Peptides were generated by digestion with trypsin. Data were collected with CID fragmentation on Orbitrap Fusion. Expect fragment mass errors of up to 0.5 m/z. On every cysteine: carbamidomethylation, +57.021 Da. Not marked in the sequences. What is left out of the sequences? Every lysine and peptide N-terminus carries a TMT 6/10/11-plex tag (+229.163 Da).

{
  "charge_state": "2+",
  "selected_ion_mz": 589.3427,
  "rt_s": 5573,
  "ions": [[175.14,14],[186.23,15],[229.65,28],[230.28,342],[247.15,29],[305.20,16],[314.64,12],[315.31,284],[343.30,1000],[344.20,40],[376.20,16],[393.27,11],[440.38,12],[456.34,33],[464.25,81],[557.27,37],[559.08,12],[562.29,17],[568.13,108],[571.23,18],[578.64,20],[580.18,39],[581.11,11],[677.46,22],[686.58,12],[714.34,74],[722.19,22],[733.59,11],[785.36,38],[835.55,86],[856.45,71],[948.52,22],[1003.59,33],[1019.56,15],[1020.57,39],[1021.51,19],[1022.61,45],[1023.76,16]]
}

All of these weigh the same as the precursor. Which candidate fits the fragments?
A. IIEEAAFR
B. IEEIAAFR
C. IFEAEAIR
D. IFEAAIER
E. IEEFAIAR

Option: A; peptide: IIEEAAFR.

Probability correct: 0.99
Fragment ions: 175.14 is y1 | 464.25 is y4 | 722.19 is y6 | 835.55 is y7 | 343.30 is b1 | 456.34 is b2 | 714.34 is b4 | 785.36 is b5 | 856.45 is b6 | 1003.59 is b7 | 315.31 is a1 | 557.27 is a3 | 580.18 is parent-H2O++